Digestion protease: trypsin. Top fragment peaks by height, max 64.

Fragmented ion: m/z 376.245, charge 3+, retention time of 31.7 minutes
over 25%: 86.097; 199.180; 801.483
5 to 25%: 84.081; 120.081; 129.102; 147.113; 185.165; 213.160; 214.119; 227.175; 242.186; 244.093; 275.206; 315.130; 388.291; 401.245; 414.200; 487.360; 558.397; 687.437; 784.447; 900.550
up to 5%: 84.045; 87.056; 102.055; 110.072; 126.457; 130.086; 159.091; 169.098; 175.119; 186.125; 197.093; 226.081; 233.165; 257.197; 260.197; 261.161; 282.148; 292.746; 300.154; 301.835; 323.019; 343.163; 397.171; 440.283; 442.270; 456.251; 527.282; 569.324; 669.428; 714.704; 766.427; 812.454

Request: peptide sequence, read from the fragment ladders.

Taking the precursor at m/z 376.245 with its charge of 3+, we get a neutral mass of 1125.713 Da.

The y series is read from the C-terminus and starts from water plus a proton (19.018):
y1 147.113: +128.095 = K
y2 275.206: +128.093 = K
y3 388.291: +113.085 = L/I
y4 487.360: +99.069 = V
y5 558.397: +71.037 = A
y6 687.437: +129.040 = E
y7 801.483: +114.046 = N
y8 900.550: +99.067 = V
MH+ exceeds the last y ion by 226.17, corresponding to a gap consistent with L/I + L/I

Reading the b ions from the N-terminus, with a proton (1.007) as the start:
b2 227.175: +226.168 = a gap consistent with L/I + L/I
b4 440.283: +213.108 = possibly G + R, or N + V
b5 569.324: +129.041 = E

Together the steps give <gap 226.168>VNEAVLKK, with each open stretch written as its mass. Leu and Ile weigh the same, so both are written L.

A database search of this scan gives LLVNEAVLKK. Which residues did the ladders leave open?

226.168 Da is LL, whose residues add up to 226.168.
Calculated mass 1125.712 Da; observed 1125.713 Da.

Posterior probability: 99%
Peak identities: 147.113 y1, 275.206 y2, 388.291 y3, 487.360 y4, 558.397 y5, 687.437 y6, 801.483 y7, 401.245 y7++, 900.550 y8, 227.175 b2, 440.283 b4, 569.324 b5, 129.102 y1-H2O, 130.086 y1-NH3, 257.197 y2-H2O, 669.428 y6-H2O, 784.447 y7-NH3, 442.270 y8-NH3++, 199.180 a2, 185.165 int(LV-CO), 186.125 int(VN-CO), 213.160 int(LV), 214.119 int(VN), 226.081 int(NE-H2O), 242.186 int(LK), 244.093 int(NE), 300.154 int(EAV), 315.130 int(NEA), 343.163 int(VNE), 414.200 int(VNEA), 84.045 imm E-H2O, 84.081 imm K-NH3, 86.097 imm L/I, 87.056 imm N, 102.055 imm E